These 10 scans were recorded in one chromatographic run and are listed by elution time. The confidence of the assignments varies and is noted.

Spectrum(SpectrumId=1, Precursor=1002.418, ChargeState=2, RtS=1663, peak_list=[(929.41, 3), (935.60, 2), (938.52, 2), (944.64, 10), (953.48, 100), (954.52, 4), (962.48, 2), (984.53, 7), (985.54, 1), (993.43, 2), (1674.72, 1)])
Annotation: b16-H3PO4 (1674.72) | precursor-H3PO4 2+ (953.48)
Matches:
1. [TMT6plex]-NQGGYGGSSSSSS[Phospho]YGSGR (0.10)
2. [TMT6plex]-NQGGYGGSSSSS[Phospho]SYGSGR (0.10)
3. [TMT6plex]-NQGGYGGSS[Phospho]SSSSYGSGR (0.10)
4. [TMT6plex]-NQGGYGGS[Phospho]SSSSSYGSGR (0.10)
The peaks do not settle the modification site.

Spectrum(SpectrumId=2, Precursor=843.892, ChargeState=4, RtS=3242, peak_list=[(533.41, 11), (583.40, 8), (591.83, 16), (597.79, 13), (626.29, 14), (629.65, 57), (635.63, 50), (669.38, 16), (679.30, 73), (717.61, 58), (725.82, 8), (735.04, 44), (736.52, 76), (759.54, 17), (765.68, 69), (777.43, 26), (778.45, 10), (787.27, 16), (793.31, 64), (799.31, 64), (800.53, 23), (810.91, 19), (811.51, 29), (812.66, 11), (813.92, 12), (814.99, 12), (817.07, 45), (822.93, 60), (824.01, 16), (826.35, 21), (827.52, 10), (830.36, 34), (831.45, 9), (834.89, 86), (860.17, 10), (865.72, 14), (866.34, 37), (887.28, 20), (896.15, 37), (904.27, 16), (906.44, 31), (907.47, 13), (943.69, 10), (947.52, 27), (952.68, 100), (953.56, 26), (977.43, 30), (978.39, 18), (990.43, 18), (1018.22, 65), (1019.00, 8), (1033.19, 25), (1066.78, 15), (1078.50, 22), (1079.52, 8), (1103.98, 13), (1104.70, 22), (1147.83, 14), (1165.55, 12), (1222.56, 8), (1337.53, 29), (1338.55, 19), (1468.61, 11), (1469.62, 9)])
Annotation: y4 (533.41) | y6 +DE (777.43) | y7 +E (906.44) | y8 +A (977.43) | y9 +T (1078.50) | y10 +S (1165.55) | y10 2+ (583.40) | y11 +G (1222.56) | y12 +N[Deamidated] (1337.53) | y12 2+ (669.38) | y13 +M (1468.61) | y13 2+ (735.04) | y15 2+ +SI (834.89) | b11 2+ (896.15) | b12 2+ +I (952.68) | b12 3+ (635.63) | b13 2+ +M (1018.22) | b13 3+ (679.30) | b14 3+ +N[Deamidated] (717.61) | b15 2+ +G (1103.98) | b15 3+ (736.52) | b16 2+ +S (1147.83) | b16 3+ (765.68) | b17 3+ +T (799.31) | b18 3+ +A (822.93) | b20 3+ +ED (904.27) | b22 3+ +EE (990.43) | y13-H2O 2+ (725.82) | b12-H2O 2+ (943.69) | b14-H2O 2+ or b24 3+ (1066.78) | y6 isotope (778.45) | y7 isotope (907.47) | y8 isotope (978.39) | y9 isotope (1079.52) | y12 isotope (1338.55) | y13 isotope (1469.62)
Matches:
1. [TMT6plex]-K[TMT6plex]REEEEEEEGSIMN[Deamidated]GSTAEDEEQTR at M+1 (0.90)
Formula: C129[13C]8H221N35[15N]2O59S | Matched intensity: 65%

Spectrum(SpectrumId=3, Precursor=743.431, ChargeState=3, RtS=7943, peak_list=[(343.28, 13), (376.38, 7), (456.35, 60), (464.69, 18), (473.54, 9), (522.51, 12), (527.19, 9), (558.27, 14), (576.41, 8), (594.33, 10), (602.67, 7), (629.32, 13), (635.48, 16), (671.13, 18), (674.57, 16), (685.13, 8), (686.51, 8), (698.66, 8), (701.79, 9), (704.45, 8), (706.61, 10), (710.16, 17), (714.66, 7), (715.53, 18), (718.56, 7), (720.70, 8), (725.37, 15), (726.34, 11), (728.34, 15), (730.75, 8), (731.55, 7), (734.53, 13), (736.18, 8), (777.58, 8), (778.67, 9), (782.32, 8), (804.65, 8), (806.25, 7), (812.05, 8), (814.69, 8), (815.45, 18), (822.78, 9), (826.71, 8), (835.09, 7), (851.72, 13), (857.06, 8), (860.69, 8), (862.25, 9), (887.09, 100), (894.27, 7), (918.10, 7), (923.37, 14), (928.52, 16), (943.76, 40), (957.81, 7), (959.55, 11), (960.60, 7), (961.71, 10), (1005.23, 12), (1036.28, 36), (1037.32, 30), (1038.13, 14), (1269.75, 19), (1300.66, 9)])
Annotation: y6 (928.52) | y7 2+ +D (522.51) | y9 +PE (1269.75) | y9 2+ (635.48) | y10 2+ +V (685.13) | y12 2+ +FW (851.72) | b4 (674.57) | b5 +W (860.69) | b6 +V (959.55) | b9 +PED (1300.66) | y3 or b1 (343.28) | y4 or b2 (456.35) | y13 2+ or b11 2+ (887.09) | y14 2+ or b12 2+ (943.76) | b6 isotope (960.60)
Matches:
1. [TMT6plex]-IIAFWVPEDK[TMT6plex]DIPAR (0.99)
Formula: C100[13C]8H168N22[15N]2O26 | Matched intensity: 39%

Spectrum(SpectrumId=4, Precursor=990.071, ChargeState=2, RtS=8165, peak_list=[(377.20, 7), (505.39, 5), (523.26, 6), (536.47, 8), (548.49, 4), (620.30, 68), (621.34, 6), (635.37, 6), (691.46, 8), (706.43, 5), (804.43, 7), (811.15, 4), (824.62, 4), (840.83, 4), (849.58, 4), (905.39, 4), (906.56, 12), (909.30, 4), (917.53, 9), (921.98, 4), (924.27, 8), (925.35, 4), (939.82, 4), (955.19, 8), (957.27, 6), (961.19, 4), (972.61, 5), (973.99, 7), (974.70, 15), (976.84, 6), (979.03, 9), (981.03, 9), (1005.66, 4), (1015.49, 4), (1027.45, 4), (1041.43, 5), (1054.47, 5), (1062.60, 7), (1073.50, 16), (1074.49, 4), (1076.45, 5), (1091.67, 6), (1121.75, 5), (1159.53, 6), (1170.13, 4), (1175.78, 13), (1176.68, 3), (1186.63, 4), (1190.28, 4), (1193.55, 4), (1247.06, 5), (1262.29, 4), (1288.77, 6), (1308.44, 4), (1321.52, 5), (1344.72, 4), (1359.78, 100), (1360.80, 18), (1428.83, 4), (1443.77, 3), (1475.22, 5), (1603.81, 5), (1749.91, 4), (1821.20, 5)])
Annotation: y3 +VC[Carbamidomethyl]K[TMT6plex] (635.37) | y4 +A (706.43) | y6 +SL (906.56) | y7 +V (1005.66) | y8 +G (1062.60) | y9 +L (1175.78) | y10 +I (1288.77) | y11 +A (1359.78) | b1 +[TMT6plex]-F (377.20) | b3 +GA (505.39) | b4 +N[Deamidated] (620.30) | b5 +A (691.46) | b6 +I (804.43) | b7 +L (917.53) | b8 +G (974.70) | b9 +V (1073.50) | b12 +SLA (1344.72) | b13 +V (1443.77) | b14 +C[Carbamidomethyl] (1603.81) | precursor-H2O 2+ (981.03) | b4 isotope (621.34) | b9 isotope (1074.49) | y9 isotope (1176.68) | y11 isotope (1360.80)
Matches:
1. [TMT6plex]-FGAN[Deamidated]AILGVSLAVC[Carbamidomethyl]K[TMT6plex] (0.98)
Formula: C84[13C]8H153N19[15N]2O24S | Matched intensity: 63%

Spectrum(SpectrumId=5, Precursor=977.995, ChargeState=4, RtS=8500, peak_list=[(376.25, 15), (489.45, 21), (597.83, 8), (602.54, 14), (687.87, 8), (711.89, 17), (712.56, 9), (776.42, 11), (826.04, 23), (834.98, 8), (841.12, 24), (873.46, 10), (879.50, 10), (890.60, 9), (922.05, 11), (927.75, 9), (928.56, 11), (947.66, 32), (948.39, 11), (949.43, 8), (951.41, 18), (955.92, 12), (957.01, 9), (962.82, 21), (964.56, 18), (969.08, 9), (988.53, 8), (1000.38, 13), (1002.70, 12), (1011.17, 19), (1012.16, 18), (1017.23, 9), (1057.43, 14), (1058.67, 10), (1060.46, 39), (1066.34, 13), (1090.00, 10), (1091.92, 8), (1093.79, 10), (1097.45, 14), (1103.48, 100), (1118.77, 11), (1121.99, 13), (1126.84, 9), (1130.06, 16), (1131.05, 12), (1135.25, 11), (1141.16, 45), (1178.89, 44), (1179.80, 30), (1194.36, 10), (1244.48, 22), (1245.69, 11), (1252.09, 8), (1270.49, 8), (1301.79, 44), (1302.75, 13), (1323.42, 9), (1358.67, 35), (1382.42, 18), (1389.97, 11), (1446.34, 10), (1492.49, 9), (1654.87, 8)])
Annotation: y1 +K[TMT6plex] (376.25) | y2 +L (489.45) | y3 +I (602.54) | y6 +SEE (947.66) | y10 (1389.97) | y16 2+ (1066.34) | y17 2+ +Q (1130.06) | y19 2+ +EV (1244.48) | y20 2+ +D (1301.79) | y21 2+ +I (1358.67) | b6 (928.56) | b8 2+ +EH (597.83) | b10 2+ +ID (711.89) | b11 2+ +E (776.42) | b12 2+ +V (826.04) | b19 3+ (841.12) | b21 2+ +NE (1382.42) | b21 3+ (922.05) | b22 2+ +Q (1446.34) | b25 3+ +ASE (1060.46) | b26 3+ +E (1103.48) | b27 3+ +I (1141.16) | b28 3+ +L (1178.89) | b19-H2O 3+ (834.98)
Matches:
1. [TMT6plex]-EQQEAIEHIDEVQN[Deamidated]EIDRLNEQASEEILK[TMT6plex] (0.40)
2. [TMT6plex]-EQQEAIEHIDEVQ[Deamidated]NEIDRLNEQASEEILK[TMT6plex] (0.35)
3. [TMT6plex]-EQQEAIEHIDEVQNEIDRLN[Deamidated]EQASEEILK[TMT6plex] (0.20)
The peaks do not settle the modification site.

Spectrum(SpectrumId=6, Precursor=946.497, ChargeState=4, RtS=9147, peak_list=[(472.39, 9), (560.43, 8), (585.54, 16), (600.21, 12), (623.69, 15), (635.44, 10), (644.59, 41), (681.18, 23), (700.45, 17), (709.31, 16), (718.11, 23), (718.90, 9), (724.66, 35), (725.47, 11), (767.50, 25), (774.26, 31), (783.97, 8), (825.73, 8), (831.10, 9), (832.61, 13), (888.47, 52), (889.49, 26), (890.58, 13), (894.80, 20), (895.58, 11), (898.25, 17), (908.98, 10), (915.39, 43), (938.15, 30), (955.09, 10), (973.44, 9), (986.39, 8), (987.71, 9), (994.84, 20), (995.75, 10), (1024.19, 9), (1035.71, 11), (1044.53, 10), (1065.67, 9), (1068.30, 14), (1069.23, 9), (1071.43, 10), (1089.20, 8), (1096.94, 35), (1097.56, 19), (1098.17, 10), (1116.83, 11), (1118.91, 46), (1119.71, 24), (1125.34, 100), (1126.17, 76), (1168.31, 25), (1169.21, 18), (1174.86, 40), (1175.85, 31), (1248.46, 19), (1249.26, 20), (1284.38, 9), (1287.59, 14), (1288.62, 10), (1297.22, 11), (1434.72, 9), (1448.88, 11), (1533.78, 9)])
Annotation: y7 (888.47) | y10 2+ +SDK[TMT6plex] (724.66) | y14 2+ (938.15) | y16 2+ +FL (1068.30) | y17 2+ +G (1096.94) | y18 2+ +G (1125.34) | y19 2+ +V (1174.86) | y20 2+ +F (1248.46) | y20 3+ (832.61) | b2 +[TMT6plex]-EI (472.39) | b3 +I (585.54) | b4 +D (700.45) | b7 +TN[Deamidated]G (973.44) | b8 +A (1044.53) | b11 +GDA (1287.59) | b11 2+ (644.59) | b12 +F (1434.72) | b13 +V (1533.78) | b16 2+ +GGF (898.25) | b20 2+ (1118.91) | b21 2+ +V (1168.31) | y11 2+ or y6-NH3 (774.26) | y22 3+ or y13 2+ (894.80) | y15 2+ or y26 3+ (994.84) | y7 isotope (889.49) | b11 isotope (1288.62)
Matches:
1. [TMT6plex]-EIIDTN[Deamidated]GAGDAFVGGFLSQLVSDK[TMT6plex]PLTEC[Carbamidomethyl]IR at M+1 (0.90)
Formula: C161[13C]8H271N39[15N]2O54S | Matched intensity: 53%

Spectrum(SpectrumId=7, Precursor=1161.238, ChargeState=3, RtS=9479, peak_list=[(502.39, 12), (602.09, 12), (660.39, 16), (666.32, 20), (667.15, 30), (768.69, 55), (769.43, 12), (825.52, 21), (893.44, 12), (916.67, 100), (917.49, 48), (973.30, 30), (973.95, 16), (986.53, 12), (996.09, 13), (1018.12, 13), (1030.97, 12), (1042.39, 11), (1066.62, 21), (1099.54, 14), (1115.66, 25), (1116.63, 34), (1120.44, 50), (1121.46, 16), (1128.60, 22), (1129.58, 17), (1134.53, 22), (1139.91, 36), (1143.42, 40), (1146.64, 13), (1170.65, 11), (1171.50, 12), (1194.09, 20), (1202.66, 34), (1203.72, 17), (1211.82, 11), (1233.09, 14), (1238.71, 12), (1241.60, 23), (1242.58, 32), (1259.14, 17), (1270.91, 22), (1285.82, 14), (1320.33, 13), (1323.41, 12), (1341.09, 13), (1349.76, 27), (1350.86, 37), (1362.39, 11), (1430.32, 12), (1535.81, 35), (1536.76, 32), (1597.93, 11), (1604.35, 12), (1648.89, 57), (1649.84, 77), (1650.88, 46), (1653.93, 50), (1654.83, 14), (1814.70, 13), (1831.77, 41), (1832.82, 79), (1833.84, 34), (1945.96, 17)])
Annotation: y9 (1170.65) | y10 +A (1241.60) | y15 (1831.77) | y15 2+ (916.67) | y18 2+ +FWL (1139.91) | b4 (660.39) | b8 (1116.63) | b12 (1649.84) | b12 2+ (825.52) | b17 2+ (1120.44) | b25 2+ (1604.35) | b26 2+ +V (1653.93) | y26-H2O 2+ (1535.81) | b7-NH3 (986.53) | b8-NH3 (1099.54) | b15-NH3 (1945.96) | b19-H2O 2+ (1211.82) | y4 or b7 2+ (502.39) | y16 2+ or b15-H2O 2+ (973.30) | b12 isotope (1650.88)
Matches:
1. [TMT6plex]-YPAVIN[Deamidated]DISFWLPSENYAENDFYDLVR at M+1 (0.55)
2. [TMT6plex]-YPAVINDISFWLPSENYAEN[Deamidated]DFYDLVR at M+1 (0.25)

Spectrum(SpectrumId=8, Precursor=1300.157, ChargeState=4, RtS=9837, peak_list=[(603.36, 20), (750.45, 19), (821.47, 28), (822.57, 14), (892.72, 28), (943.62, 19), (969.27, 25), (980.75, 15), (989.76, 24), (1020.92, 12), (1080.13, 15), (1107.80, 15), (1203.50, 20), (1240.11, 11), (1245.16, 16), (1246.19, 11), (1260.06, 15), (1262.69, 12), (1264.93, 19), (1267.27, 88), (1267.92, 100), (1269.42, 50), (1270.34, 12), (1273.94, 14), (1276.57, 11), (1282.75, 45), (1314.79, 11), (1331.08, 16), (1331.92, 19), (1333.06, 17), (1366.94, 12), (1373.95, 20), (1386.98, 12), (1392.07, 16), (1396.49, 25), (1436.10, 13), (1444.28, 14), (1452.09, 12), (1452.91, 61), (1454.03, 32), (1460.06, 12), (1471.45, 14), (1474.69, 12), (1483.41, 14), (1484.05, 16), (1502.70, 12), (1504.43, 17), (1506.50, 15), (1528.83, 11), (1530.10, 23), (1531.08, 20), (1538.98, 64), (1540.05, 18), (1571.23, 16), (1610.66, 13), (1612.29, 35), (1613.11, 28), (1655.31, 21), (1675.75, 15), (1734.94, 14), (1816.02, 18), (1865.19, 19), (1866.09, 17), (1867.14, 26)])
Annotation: y3 +NK[TMT6plex]I (603.36) | y4 +F (750.45) | y5 +A (821.47) | y6 +A (892.72) | y20 2+ (1267.92) | b9 (1314.79) | b15 2+ (1080.13) | b19 2+ (1331.08) | b21 2+ +QI (1452.09) | b22 2+ +T (1502.70) | b25 2+ +AFE (1675.75) | b23-H2O 2+ (1528.83) | b12 2+ or a6 (943.62) | y5 isotope (822.57)
Matches:
1. [TMT6plex]-LQIQC[Carbamidomethyl]VVEDDK[TMT6plex]VGTDMLEEQITAFEDYVQSM[Oxidation]DVAAFNK[TMT6plex]I at M+2 (0.50)
2. [TMT6plex]-LQIQC[Carbamidomethyl]VVEDDK[TMT6plex]VGTDM[Oxidation]LEEQITAFEDYVQSMDVAAFNK[TMT6plex]I at M+2 (0.40)
The peaks do not settle the modification site.

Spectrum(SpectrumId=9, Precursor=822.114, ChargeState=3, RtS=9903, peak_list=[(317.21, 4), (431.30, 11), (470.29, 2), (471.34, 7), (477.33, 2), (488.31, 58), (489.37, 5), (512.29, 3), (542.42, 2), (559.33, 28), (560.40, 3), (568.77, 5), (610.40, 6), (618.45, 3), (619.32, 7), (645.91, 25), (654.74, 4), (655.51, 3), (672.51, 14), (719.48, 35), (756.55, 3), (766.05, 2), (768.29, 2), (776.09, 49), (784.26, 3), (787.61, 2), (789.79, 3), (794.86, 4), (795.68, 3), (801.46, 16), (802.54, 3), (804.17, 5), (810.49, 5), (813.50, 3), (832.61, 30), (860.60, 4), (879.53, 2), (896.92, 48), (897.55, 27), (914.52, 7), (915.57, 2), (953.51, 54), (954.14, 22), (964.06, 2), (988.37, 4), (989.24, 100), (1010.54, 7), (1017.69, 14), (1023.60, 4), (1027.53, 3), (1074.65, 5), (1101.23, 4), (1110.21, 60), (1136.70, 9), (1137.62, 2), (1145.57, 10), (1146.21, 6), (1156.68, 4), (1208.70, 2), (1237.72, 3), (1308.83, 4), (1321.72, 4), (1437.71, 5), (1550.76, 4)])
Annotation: y3 +AAR (317.21) | y4 +N (431.30) | y5 +G (488.31) | y6 +A (559.33) | y7 +L (672.51) | y8 +E (801.46) | y9 +L (914.52) | y10 +I (1027.53) | y11 +E (1156.68) | b4 (618.45) | b6 +LE (860.60) | b7 +Y (1023.60) | b8 +L (1136.70) | b9 +T (1237.72) | b10 +A (1308.83) | b11 +E (1437.71) | b11 2+ (719.48) | b12 +I (1550.76) | b12 2+ (776.09) | b13 2+ +L (832.61) | b14 2+ +E (896.92) | b15 2+ +L (953.51) | b16 2+ +A (989.24) | b17 2+ +G (1017.69) | b18 2+ +N (1074.65) | b19 2+ +A (1110.21) | b20 2+ +A (1145.57) | y5-H2O (470.29) | y5-NH3 (471.34) | b10-H2O 2+ (645.91) | b19-H2O 2+ (1101.23) | y5 isotope (489.37) | y6 isotope (560.40) | y8 isotope (802.54) | y9 isotope (915.57) | b8 isotope (1137.62)
Matches:
1. [TMT6plex]-M[Oxidation]AAVLEYLTAEILELAGNAAR (0.99)
Formula: C106[13C]4H183N26[15N]O34S | Matched intensity: 82%

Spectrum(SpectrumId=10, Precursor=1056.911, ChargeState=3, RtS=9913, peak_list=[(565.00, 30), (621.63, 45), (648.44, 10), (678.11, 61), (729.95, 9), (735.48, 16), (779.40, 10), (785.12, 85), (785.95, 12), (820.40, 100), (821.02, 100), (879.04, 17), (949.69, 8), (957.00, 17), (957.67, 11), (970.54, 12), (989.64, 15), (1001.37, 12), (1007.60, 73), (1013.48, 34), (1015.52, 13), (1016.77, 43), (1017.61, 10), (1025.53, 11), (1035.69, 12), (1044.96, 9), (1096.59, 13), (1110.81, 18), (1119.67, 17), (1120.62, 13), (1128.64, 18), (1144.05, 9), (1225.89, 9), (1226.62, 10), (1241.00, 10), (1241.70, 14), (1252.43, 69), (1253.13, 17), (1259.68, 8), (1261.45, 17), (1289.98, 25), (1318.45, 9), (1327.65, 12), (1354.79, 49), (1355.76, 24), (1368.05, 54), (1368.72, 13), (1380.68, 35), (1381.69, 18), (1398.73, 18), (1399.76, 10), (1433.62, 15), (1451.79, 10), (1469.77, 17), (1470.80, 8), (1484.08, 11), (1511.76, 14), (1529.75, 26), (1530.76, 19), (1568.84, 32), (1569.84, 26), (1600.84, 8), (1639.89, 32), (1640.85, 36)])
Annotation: y7 (648.44) | y9 +TA (820.40) | y12 +GLE (1119.67) | y16 (1529.75) | y17 +A (1600.84) | b7 (1015.52) | b8 +L (1128.64) | b9 +L (1241.70) | b10 +L (1354.79) | b10 2+ (678.11) | b11 +D (1469.77) | b12 +V (1568.84) | b12 2+ (785.12) | b13 +A (1639.89) | b17 2+ (1025.53) | b19 2+ +GL (1110.81) | b21 2+ +ET (1225.89) | b22 2+ +A (1261.45) | b23 2+ +G (1289.98) | b24 2+ +G (1318.45) | b25 2+ +V (1368.05) | b27 2+ +MT (1484.08) | y16-H2O (1511.76) | b11-H2O (1451.79) | b17-H2O 2+ (1016.77) | b22-H2O 2+ (1252.43) | y12 isotope (1120.62) | b10 isotope (1355.76) | b11 isotope (1470.80) | y16 isotope (1530.76) | b12 isotope (1569.84) | b13 isotope (1640.85)
Matches:
1. [TMT6plex]-SENVQDLLLLDVAPLSLGLETAGGVMTAL (0.90)
Formula: C137[13C]4H239N32[15N]O46S | Matched intensity: 58%

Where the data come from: Origin (species): Homo sapiens. Digest: trypsin. The instrument in this experiment was Orbitrap Fusion Lumos; ions were fragmented by CID. Expect fragment mass errors of up to 0.5 m/z.